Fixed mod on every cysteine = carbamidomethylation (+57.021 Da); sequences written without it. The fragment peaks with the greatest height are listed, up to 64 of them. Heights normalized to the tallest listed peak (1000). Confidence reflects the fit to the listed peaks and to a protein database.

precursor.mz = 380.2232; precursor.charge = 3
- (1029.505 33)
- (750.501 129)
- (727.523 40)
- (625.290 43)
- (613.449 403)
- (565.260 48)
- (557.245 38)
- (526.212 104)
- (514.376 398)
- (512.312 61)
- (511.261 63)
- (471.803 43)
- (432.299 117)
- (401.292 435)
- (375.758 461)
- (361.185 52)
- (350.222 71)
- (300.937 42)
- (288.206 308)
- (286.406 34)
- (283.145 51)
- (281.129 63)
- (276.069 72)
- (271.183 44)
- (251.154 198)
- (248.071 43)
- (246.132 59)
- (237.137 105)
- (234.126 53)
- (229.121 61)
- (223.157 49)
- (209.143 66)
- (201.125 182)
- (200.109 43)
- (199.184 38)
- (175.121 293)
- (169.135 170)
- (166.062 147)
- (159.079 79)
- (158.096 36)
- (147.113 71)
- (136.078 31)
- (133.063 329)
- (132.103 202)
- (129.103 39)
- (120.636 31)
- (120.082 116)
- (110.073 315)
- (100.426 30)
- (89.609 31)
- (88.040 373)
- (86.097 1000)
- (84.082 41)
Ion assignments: {"175.12": "y(1) +R", "288.21": "y(2) +I", "401.29": "y(3) +L", "514.38": "y(4) +L", "613.45": "y(5) +V", "750.50": "y(6) +H", "375.76": "y(6)²⁺", "432.30": "y(7)²⁺ +I", "512.31": "y(8)²⁺ +C", "276.07": "b(2) +DC", "526.21": "b(4) +IH", "625.29": "b(5) +V", "158.10": "y(1)-NH3", "271.18": "y(2)-NH3", "88.04": "a(1)", "248.07": "a(2)", "209.14": "internal HV-CO", "223.16": "internal IH-CO", "237.14": "internal HV", "251.15": "internal IH", "350.22": "internal IHV", "86.10": "imm L/I", "110.07": "imm H"}
Proposed peptide: DCIHVLLIR (99%)
Error: +13.1 ppm
Explained intensity: 69%
Bonds covered: 8 of 8
Species: Homo sapiens
Specificity: one end was not made by the enzyme

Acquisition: The specimen is from Homo sapiens. Sample conditions: strain: HK-2; material: cells; treatment: sodium oxalate. Proteolysis was carried out with trypsin. Tandem mass spectra were obtained on Q Exactive by means of HCD fragmentation.